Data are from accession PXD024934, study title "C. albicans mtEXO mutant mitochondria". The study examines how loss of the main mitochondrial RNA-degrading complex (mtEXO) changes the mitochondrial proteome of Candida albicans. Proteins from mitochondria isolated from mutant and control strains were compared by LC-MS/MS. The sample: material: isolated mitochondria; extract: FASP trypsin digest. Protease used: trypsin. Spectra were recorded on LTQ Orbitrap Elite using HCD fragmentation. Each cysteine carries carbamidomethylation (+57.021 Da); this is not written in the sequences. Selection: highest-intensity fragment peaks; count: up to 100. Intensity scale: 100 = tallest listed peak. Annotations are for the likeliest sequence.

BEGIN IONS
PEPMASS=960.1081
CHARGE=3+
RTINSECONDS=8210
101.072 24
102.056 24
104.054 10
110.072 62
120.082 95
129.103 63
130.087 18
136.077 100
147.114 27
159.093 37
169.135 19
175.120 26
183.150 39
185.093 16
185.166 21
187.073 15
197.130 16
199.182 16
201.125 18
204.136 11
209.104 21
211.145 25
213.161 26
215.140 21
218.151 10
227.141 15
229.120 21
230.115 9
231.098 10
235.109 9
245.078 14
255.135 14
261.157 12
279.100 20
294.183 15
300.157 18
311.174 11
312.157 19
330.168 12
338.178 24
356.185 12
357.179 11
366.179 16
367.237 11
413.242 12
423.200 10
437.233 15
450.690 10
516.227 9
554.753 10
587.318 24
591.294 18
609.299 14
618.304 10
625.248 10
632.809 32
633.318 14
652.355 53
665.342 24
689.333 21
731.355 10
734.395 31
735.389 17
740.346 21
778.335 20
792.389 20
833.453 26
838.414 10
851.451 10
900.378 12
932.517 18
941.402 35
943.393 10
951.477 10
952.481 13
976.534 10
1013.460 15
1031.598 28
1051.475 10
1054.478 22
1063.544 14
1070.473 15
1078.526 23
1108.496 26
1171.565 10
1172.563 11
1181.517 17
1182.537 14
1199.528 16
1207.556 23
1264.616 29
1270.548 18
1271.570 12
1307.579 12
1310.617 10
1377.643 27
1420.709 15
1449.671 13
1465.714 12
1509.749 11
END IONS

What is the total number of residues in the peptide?
Residues: 23.

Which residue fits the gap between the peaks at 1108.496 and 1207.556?
With a residue mass of 99.068, valine (V) matches the gap of 99.060.

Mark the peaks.
y1 +K: 147.11
y2 +G: 204.14
y5 +NNW: 618.30
y6 +C: 778.34
y7 +Y: 941.40
y8 +L: 1054.48
y10 +PL: 1264.62
y10(2+): 632.81
b3 +WIH: 437.23
b5 +LD: 665.34
b8 +PCE: 1051.48
b9 +G: 1108.50
b9(2+): 554.75
b10 +V: 1207.56
y1-H2O: 129.10
y1-NH3: 130.09
internal HLD: 366.18
imm E: 102.06
imm H: 110.07
imm Y: 136.08
imm W: 159.09

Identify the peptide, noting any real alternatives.
WIHLDPCEGVYDEPLLYCNNWGK
Reliability: 99%
Close rivals: n/a